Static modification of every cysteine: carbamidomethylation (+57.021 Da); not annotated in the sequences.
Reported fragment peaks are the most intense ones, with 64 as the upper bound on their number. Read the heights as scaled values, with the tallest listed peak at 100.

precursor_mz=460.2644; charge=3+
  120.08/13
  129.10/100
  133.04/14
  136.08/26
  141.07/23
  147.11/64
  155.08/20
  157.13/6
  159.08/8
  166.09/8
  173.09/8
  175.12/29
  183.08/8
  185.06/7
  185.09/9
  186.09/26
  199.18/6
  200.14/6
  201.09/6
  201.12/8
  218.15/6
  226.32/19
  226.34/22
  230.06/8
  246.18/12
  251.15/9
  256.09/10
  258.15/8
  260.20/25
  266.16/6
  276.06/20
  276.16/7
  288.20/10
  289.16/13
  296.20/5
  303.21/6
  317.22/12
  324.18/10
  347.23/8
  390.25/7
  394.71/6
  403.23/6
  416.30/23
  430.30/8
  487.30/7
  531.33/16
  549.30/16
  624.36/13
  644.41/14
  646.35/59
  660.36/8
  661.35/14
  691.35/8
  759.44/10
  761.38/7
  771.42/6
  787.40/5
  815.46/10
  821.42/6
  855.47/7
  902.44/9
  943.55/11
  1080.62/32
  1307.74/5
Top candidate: ANLHKEQQLGLK, probability 99%
Modified residues: none | Formula: C60H103N19O18 | Calculated mass: 1377.7728 Da | Precursor error: -1.1 ppm | Source protein: COP9 signalosome subunit 7A (Cops7a, G3V8Z9) | Neutral mass: 1377.771 Da | Order not fixed by the main ion series: E6-Q8
Annotated peaks:
129.10: y1-H2O
147.11: y1
1080.62: y9
186.09: b2
260.20: y2
317.22: y3
943.55: y8
815.46: y7
430.30: y4
1307.74: y11

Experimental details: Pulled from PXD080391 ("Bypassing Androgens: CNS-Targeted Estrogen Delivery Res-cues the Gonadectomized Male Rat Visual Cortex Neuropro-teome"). Sample species: Rattus norvegicus. The sample: strain: Brown Norway; material: visual cortex. The protease here was trypsin. MS used: Orbitrap Exploris 480.